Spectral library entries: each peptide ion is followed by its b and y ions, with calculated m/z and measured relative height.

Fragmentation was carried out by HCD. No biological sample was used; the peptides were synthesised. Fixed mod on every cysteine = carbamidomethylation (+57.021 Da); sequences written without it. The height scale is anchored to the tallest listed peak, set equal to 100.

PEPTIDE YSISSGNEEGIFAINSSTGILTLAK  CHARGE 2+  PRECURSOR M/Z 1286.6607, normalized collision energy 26
```
Masse 147.113 Int. 5 y1,
Masse 218.150 Int. 15 y2,
Masse 251.103 Int. 4 b2,
Masse 331.234 Int. 17 y3,
Masse 432.282 Int. 27 y4,
Masse 451.219 Int. 4 b4,
Masse 538.251 Int. 3 b5,
Masse 545.366 Int. 30 y5,
Masse 658.450 Int. 3 y6,
Masse 709.315 Int. 3 b7,
Masse 715.471 Int. 21 y7,
Masse 816.519 Int. 14 y8,
Masse 838.358 Int. 13 b8,
Masse 903.551 Int. 14 y9,
Masse 967.400 Int. 13 b9,
Masse 990.583 Int. 23 y10,
Masse 1024.422 Int. 8 b10,
Masse 1061.555 Int. 3 y21++,
Masse 1104.626 Int. 99 y11,
Masse 1137.506 Int. 19 b11,
Masse 1161.613 Int. 8 y23++,
Masse 1217.710 Int. 51 y12,
Masse 1284.574 Int. 9 b12,
Masse 1288.747 Int. 67 y13,
Masse 1355.611 Int. 7 b13,
Masse 1435.816 Int. 100 y14,
Masse 1468.695 Int. 10 b14,
Masse 1548.900 Int. 11 y15,
Masse 1582.738 Int. 4 b15,
Masse 1605.921 Int. 40 y16,
Masse 1669.770 Int. 4 b16,
Masse 1734.964 Int. 17 y17,
Masse 1864.006 Int. 7 y18,
Masse 1978.049 Int. 3 y19
```

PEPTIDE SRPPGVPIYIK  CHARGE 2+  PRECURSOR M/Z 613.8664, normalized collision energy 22
```
Masse 147.113 Int. 45 y1,
Masse 244.140 Int. 75 b2,
Masse 260.197 Int. 47 y2,
Masse 346.198 Int. 16 b7++,
Masse 402.740 Int. 11 b8++,
Masse 423.260 Int. 30 y3,
Masse 484.272 Int. 94 b9++,
Masse 492.300 Int. 14 y9++,
Masse 540.814 Int. 51 b10++,
Masse 594.336 Int. 35 b6,
Masse 633.397 Int. 32 y5,
Masse 804.473 Int. 48 b8,
Masse 967.536 Int. 98 b9,
Masse 983.592 Int. 100 y9,
Masse 1080.620 Int. 89 b10
```

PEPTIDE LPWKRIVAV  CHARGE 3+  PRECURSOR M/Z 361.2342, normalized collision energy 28
```
Masse 118.086 Int. 35 y1,
Masse 189.123 Int. 16 y2,
Masse 211.144 Int. 7 b2,
Masse 341.213 Int. 8 b5++,
Masse 397.755 Int. 3 b6++,
Masse 436.279 Int. 21 y7++,
Masse 447.290 Int. 7 b7++,
Masse 482.808 Int. 15 b8++,
Masse 484.806 Int. 100 y8++,
Masse 557.377 Int. 10 y5,
Masse 681.419 Int. 7 b5,
Masse 685.472 Int. 56 y6,
Masse 794.504 Int. 1 b6,
Masse 871.551 Int. 42 y7
```

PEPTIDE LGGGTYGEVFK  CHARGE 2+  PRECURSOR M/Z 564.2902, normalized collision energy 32
```
Masse 147.113 Int. 11 y1,
Masse 171.113 Int. 38 b2,
Masse 228.134 Int. 9 b3,
Masse 285.156 Int. 3 b4,
Masse 294.181 Int. 19 y2,
Masse 371.692 Int. 2 y6++,
Masse 386.203 Int. 1 b5,
Masse 393.250 Int. 14 y3,
Masse 422.216 Int. 2 y7++,
Masse 522.292 Int. 4 y4,
Masse 579.314 Int. 31 y5,
Masse 742.377 Int. 32 y6,
Masse 843.425 Int. 11 y7,
Masse 900.446 Int. 12 y8,
Masse 957.468 Int. 45 y9,
Masse 1014.489 Int. 100 y10
```

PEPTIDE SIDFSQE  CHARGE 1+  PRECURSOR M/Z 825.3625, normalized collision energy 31
```
Masse 201.123 Int. 31 b2,
Masse 276.119 Int. 22 y2,
Masse 316.150 Int. 100 b3,
Masse 363.151 Int. 21 y3,
Masse 463.219 Int. 10 b4,
Masse 510.219 Int. 3 y4,
Masse 550.251 Int. 6 b5
```

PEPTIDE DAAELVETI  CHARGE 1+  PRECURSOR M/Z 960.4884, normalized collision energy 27
```
Masse 132.102 Int. 2 y1,
Masse 187.071 Int. 7 b2,
Masse 233.150 Int. 6 y2,
Masse 258.108 Int. 20 b3,
Masse 362.192 Int. 3 y3,
Masse 387.151 Int. 75 b4,
Masse 461.261 Int. 3 y4,
Masse 500.235 Int. 100 b5,
Masse 574.345 Int. 2 y5,
Masse 599.304 Int. 47 b6,
Masse 728.346 Int. 16 b7,
Masse 829.394 Int. 11 b8
```